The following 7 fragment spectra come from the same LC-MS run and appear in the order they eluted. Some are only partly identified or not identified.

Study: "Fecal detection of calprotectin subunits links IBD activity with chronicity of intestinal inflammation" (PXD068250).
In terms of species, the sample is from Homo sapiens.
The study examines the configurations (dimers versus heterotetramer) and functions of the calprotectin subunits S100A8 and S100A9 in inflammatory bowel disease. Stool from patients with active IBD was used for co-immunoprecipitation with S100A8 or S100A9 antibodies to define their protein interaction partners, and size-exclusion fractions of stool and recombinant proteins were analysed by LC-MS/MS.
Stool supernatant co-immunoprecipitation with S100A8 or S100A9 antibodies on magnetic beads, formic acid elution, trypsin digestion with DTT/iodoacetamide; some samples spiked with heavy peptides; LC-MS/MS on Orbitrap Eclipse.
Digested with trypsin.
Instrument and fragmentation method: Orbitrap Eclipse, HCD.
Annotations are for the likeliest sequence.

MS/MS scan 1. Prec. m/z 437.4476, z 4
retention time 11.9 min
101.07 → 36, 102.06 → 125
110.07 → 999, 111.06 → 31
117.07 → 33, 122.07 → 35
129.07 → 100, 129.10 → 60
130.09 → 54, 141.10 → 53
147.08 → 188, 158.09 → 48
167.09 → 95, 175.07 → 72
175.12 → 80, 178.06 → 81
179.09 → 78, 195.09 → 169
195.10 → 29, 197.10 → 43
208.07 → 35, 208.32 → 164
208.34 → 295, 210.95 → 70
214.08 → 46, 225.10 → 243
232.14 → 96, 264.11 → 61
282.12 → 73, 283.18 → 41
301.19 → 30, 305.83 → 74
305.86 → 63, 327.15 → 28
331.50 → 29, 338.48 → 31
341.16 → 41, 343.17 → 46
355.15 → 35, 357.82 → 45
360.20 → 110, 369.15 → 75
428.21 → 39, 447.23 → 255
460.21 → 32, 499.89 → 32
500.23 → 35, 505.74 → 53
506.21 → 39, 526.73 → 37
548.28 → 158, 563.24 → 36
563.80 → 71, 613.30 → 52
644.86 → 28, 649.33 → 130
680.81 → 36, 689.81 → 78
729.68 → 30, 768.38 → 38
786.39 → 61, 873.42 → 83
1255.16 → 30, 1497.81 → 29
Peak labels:
* 175.12 = y1 +R
* 232.14 = y2 +G
* 360.20 = y3 +Q
* 447.23 = y4 +S
* 548.28 = y5 +T
* 649.33 = y6 +T
* 786.39 = y7 +H
* 873.42 = y8 +S
* 505.74 = y9++ +H
* 689.81 = y13++
* 460.21 = y13+++
* 175.07 = b2 +SS
* 369.15 = b4 +GH
* 158.09 = y1-NH3
* 343.17 = y3-NH3
* 768.38 = y7-H2O
* 428.21 = y8-H2O++
* 680.81 = y13-H2O++
* 214.08 = b3-H2O
* 147.08 = a2
* 341.16 = a4
* 167.09 = internal-GH-CO
* 195.09 = internal-GH
* 197.10 = internal-HS-CO
* 225.10 = internal-HS
* 264.11 = internal-SGH-H2O
* 282.12 = internal-SGH
* 101.07 = Q immonium
* 110.07 = H immonium
Assignment: SSGHSGSHHSHTTSQGR 99%

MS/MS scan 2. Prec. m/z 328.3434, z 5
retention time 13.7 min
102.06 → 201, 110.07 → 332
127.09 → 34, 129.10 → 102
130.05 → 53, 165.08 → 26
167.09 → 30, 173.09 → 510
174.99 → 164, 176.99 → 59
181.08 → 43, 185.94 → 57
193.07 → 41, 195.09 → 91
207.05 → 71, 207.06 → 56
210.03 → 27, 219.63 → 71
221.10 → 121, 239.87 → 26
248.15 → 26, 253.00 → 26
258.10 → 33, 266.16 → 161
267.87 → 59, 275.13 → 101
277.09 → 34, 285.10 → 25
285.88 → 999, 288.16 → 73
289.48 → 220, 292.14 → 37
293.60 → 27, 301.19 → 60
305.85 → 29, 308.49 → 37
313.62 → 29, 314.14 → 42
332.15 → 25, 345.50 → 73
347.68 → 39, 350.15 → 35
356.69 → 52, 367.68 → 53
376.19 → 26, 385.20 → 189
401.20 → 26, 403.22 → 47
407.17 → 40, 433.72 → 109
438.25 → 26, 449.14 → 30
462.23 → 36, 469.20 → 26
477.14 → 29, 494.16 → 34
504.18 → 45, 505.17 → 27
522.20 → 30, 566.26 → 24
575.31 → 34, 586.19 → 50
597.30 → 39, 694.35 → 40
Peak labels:
* 173.09 = y2 +PG
* 301.19 = y3 +K
* 438.25 = y4 +H
* 219.63 = y4++
* 575.31 = y5 +H
* 288.16 = y5++
* 356.69 = y6++ +H
* 385.20 = y7++ +G
* 433.72 = y8++ +P
* 289.48 = y8+++
* 462.23 = y9++ +G
* 308.49 = y9+++
* 285.10 = b2 +M(ox)H
* 586.19 = b5 +EGD
* 293.60 = b5++
* 221.10 = b2-CH4SO
* 350.15 = b3-CH4SO
* 407.17 = b4-CH4SO
* 522.20 = b5-CH4SO
* 292.14 = internal-PGH
* 332.15 = internal-GHH
* 403.22 = internal-HHK
* 469.20 = internal-GHHH
* 566.26 = internal-PGHHH
* 694.35 = internal-PGHHHK
* 102.06 = E immonium
* 110.07 = H immonium
Assignment: M(ox)HEGDEGPGHHHKPG 90%; alternatively MH(ox)EGDEGPGHHHKPG 5%
Positional isomers that this scan does not fully resolve.

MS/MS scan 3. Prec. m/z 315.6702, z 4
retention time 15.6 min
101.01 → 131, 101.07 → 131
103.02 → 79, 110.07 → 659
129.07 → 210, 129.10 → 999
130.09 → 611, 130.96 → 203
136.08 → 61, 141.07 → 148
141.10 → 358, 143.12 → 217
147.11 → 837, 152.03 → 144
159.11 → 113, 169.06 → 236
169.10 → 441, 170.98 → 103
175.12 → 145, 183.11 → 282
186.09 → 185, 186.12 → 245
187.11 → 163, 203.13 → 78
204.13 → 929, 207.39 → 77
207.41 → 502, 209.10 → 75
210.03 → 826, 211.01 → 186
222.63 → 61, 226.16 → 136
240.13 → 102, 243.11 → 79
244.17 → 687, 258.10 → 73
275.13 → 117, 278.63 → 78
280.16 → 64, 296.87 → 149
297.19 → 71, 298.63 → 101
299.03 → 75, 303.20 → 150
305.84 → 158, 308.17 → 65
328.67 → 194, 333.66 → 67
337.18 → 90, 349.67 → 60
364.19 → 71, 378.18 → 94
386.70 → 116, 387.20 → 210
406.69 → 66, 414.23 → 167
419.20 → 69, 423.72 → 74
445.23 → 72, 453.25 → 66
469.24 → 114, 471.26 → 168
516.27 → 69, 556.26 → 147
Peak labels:
* 147.11 = y1 +K
* 204.13 = y2 +G
* 303.20 = y3 +V
* 186.09 = b2 +GQ
* 243.11 = b3 +G
* 386.70 = b8++
* 129.10 = y1-H2O
* 130.09 = y1-NH3
* 186.12 = y2-H2O
* 187.11 = y2-NH3
* 414.23 = y4-NH3
* 471.26 = y5-NH3
* 169.06 = b2-NH3
* 378.18 = b8-NH3++
* 406.69 = b9-NH3++
* 308.17 = internal-GIH
* 445.23 = internal-GIHH
* 101.07 = Q immonium
* 110.07 = H immonium
Assignment: GQGIHHAAGQVGK 99%

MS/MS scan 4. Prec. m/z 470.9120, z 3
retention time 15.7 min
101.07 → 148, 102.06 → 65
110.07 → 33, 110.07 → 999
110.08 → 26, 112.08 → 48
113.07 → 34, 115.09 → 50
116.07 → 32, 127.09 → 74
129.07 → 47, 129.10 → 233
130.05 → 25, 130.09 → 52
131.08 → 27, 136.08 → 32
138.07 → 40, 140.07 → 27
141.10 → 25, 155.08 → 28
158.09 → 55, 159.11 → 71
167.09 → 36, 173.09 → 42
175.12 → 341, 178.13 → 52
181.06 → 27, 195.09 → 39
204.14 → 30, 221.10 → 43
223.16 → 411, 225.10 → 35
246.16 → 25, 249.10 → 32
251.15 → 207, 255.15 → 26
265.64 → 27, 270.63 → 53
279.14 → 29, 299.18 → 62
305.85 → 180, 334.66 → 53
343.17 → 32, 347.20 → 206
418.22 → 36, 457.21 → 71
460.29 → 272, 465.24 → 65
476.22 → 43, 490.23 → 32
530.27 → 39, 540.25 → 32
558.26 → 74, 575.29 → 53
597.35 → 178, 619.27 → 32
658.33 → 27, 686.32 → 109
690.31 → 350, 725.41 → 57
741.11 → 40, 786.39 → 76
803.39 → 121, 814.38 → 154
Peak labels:
* 175.12 = y1 +R
* 246.16 = y2 +A
* 347.20 = y3 +T
* 460.29 = y4 +I
* 597.35 = y5 +H
* 299.18 = y5++
* 725.41 = y6 +Q
* 343.17 = b2 +(cam)-RE
* 457.21 = b3 +N
* 558.26 = b4 +T
* 686.32 = b5 +Q
* 814.38 = b6 +Q
* 476.22 = b7++ +H
* 158.09 = y1-NH3
* 540.25 = b4-H2O
* 270.63 = b4-H2O++
* 334.66 = b5-H2O++
* 530.27 = a4
* 658.33 = a5
* 786.39 = a6
* 465.24 = precursor-NH3+++
* 155.08 = internal-TA-H2O
* 173.09 = internal-TA
* 223.16 = internal-HI-CO
* 251.15 = internal-HI
* 101.07 = Q immonium
* 102.06 = E immonium
* 110.07 = H immonium
Assignment: (cam)-RENTQQHITAR 50%; alternatively RE(cam)NTQQHITAR 20%
Positional isomers that this scan does not fully resolve.

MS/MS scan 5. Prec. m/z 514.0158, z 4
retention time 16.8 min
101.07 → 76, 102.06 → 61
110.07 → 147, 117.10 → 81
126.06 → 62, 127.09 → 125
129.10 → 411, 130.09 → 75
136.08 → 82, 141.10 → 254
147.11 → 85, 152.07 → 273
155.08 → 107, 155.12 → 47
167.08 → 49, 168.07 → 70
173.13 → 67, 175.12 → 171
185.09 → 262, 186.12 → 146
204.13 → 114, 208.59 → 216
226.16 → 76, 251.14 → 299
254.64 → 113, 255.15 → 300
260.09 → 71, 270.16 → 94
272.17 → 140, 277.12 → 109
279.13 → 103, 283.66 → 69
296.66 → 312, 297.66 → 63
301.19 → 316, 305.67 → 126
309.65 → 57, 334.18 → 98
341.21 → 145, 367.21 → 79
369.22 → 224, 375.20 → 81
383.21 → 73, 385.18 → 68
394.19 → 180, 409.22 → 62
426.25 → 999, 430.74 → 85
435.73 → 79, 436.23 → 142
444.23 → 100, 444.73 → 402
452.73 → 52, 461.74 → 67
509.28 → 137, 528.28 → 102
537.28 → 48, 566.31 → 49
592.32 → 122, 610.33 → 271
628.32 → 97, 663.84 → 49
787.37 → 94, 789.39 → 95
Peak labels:
* 147.11 = y1 +K
* 204.13 = y2 +G
* 301.19 = y3 +P
* 628.32 = y11++
* 663.84 = y12++ +A
* 186.12 = b1 +(cam)-K
* 528.28 = b4 +LND
* 129.10 = y1-H2O
* 130.09 = y1-NH3
* 141.10 = b2-H2O++
* 101.07 = Q immonium
* 102.06 = E immonium
Assignment: (cam)-KLNDAQAPKEEDNNKPGK 20%; alternatively K(cam)LNDAQAPKEEDNNKPGK 10%; alternatively KLND(cam)AQAPKEEDNNKPGK 5%
Positional isomers that this scan does not fully resolve.

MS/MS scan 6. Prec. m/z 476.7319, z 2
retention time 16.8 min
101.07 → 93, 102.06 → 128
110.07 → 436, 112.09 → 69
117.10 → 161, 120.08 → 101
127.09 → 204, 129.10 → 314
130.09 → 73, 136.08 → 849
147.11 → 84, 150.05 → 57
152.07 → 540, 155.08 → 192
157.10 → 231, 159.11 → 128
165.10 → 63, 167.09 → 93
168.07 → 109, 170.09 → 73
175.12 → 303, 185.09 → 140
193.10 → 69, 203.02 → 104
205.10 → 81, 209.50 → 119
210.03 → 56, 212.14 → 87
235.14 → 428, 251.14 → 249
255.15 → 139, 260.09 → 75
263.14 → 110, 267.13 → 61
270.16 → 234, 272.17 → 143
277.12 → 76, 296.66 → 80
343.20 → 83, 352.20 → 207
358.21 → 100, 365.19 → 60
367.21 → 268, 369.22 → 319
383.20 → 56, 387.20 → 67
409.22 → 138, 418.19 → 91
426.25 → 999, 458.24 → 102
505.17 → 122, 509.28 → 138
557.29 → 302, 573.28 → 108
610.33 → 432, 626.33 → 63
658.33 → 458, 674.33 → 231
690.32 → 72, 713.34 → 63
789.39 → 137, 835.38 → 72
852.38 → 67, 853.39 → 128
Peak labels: none
Assignment: unassigned

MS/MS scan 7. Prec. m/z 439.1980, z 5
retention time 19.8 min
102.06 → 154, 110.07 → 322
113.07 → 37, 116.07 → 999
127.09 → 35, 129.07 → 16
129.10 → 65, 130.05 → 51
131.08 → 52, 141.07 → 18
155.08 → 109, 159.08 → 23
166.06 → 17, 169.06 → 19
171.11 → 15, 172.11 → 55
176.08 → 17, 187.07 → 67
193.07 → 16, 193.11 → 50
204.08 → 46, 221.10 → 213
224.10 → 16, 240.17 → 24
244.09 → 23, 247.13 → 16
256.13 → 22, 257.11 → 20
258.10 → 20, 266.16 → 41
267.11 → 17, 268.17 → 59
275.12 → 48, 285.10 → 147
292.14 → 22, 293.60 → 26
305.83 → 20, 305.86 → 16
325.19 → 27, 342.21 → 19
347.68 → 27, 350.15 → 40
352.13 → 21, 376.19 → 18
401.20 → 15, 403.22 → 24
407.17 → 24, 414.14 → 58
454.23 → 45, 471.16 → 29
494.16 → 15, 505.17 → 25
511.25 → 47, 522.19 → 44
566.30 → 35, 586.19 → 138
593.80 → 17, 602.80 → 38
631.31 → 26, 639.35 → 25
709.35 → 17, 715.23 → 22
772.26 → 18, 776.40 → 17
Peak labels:
* 116.07 = y1 +P
* 285.10 = b2 +M(ox)H
* 414.14 = b3 +E
* 471.16 = b4 +G
* 586.19 = b5 +D
* 293.60 = b5++
* 715.23 = b6 +E
* 772.26 = b7 +G
* 256.13 = y3-H2O
* 709.35 = y8-H2O
* 221.10 = b2-CH4SO
* 350.15 = b3-CH4SO
* 407.17 = b4-CH4SO
* 522.19 = b5-CH4SO
* 257.11 = a2
* 127.09 = internal-GP-CO
* 131.08 = internal-GT-CO
* 141.07 = internal-GT-H2O
* 155.08 = internal-GP
* 159.08 = internal-GT
* 169.06 = internal-EG-H2O
* 171.11 = internal-GL
* 187.07 = internal-EG
* 244.09 = internal-GEG
* 247.13 = internal-HH-CO
* 266.16 = internal-HK
* 267.11 = internal-HE
* 268.17 = internal-PGL
* 275.12 = internal-HH
* 292.14 = internal-PGH
* 325.19 = internal-PGLG
* 403.22 = internal-HHK
* 454.23 = internal-PGLGE
* 511.25 = internal-PGLGEG
* 102.06 = E immonium
* 110.07 = H immonium
Assignment: M(ox)HEGDEGPGHHHKPGLGEGTP 30%; alternatively MH(ox)EGDEGPGHHHKPGLGEGTP 5%
Positional isomers that this scan does not fully resolve.